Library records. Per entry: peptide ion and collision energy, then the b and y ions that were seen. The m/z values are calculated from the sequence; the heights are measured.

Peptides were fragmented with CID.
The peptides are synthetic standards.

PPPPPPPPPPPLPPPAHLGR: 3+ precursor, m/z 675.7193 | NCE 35
- 195.113 1 (b2)
- 232.140 1 (y2)
- 241.645 1 (y4++)
- 277.164 3 (y5++)
- 292.166 22 (b3)
- 325.690 7 (y6++)
- 345.224 2 (y3)
- 374.217 17 (y7++)
- 389.218 50 (b4)
- 422.743 100 (y8++)
- 479.285 1 (y9++)
- 482.283 4 (y4)
- 486.271 52 (b5)
- 527.811 2 (y10++)
- 553.320 2 (y5)
- 576.338 22 (y11++)
- 583.324 8 (b6)
- 624.864 10 (y12++)
- 650.373 16 (y6)
- 680.377 2 (b7)
- 721.917 2 (y14++)
- 747.426 17 (y7)
- 777.429 12 (b8)
- 840.967 1 (b17++)
- 844.479 75 (y8)
- 867.496 3 (y17++)
- 874.482 20 (b9)
- 897.509 3 (b18++)
- 916.023 4 (y18++)
- 926.019 3 (b19++)
- 957.563 3 (y9)
- 964.549 2 (y19++)
- 971.535 2 (b10)
- 1054.616 21 (y10)
- 1151.668 12 (y11)
- 1181.672 23 (b12)
- 1248.721 2 (y12)
- 1345.774 1 (y13)
- 1733.985 1 (y17)

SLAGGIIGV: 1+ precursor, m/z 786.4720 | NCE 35
- 272.160 1 (b3)
- 288.192 2 (y3)
- 329.182 1 (b4)
- 386.203 4 (b5)
- 401.276 2 (y4)
- 458.297 2 (y5)
- 499.287 71 (b6)
- 515.319 10 (y6)
- 586.356 21 (y7)
- 612.372 100 (b7)
- 669.393 66 (b8)
- 699.440 1 (y8)

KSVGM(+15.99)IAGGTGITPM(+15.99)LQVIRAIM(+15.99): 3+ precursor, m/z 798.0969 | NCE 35
- 260.133 1 (b5++)
- 279.137 3 (y2)
- 310.183 1 (y5++)
- 315.203 1 (b3)
- 350.174 2 (y3)
- 352.194 1 (b7++)
- 372.224 1 (b4)
- 409.215 1 (b9++)
- 480.289 1 (y8++)
- 488.250 2 (b11++)
- 506.276 8 (y4)
- 519.260 2 (b5)
- 544.792 3 (b12++)
- 595.316 11 (b13++)
- 602.333 39 (y10++)
- 619.360 10 (y5)
- 632.344 9 (b6)
- 652.857 8 (y11++)
- 703.381 6 (b7)
- 709.399 5 (y12++)
- 717.360 3 (b15++)
- 718.428 8 (y6)
- 760.402 5 (b8)
- 773.902 10 (b16++)
- 788.433 25 (y14++)
- 816.944 1 (y15++)
- 817.424 1 (b9)
- 837.931 5 (b17++)
- 845.455 3 (y16++)
- 846.487 4 (y7)
- 880.974 2 (y17++)
- 887.466 10 (b18++)
- 918.471 3 (b10)
- 937.516 3 (y18++)
- 944.008 12 (b19++)
- 959.571 4 (y8)
- 975.493 3 (b11)
- 1022.058 9 (b20++)
- 1039.544 3 (y20++)
- 1057.577 35 (b21++)
- 1088.577 9 (b12)
- 1106.606 1 (y9)
- 1114.119 100 (b22++)
- 1132.594 3 (y22++)
- 1189.625 16 (b13)
- 1203.659 9 (y10)
- 1286.677 1 (b14)
- 1304.707 2 (y11)
- 1417.791 1 (y12)
- 1433.713 1 (b15)
- 1474.812 1 (y13)

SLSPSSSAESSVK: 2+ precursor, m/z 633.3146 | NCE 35
- 201.123 7 (b2)
- 246.181 1 (y2)
- 288.155 13 (b3)
- 333.213 1 (y3)
- 354.182 1 (y7++)
- 385.208 1 (b4)
- 420.245 3 (y4)
- 441.214 1 (y9++)
- 472.240 1 (b5)
- 489.741 65 (y10++)
- 533.257 100 (y11++)
- 549.288 2 (y5)
- 559.272 2 (b6)
- 620.325 2 (y6)
- 646.304 2 (b7)
- 707.357 3 (y7)
- 717.341 2 (b8)
- 794.389 3 (y8)
- 846.384 2 (b9)
- 881.421 3 (y9)
- 933.416 1 (b10)
- 978.474 55 (y10)
- 1020.448 1 (b11)
- 1065.506 34 (y11)
- 1119.516 1 (b12)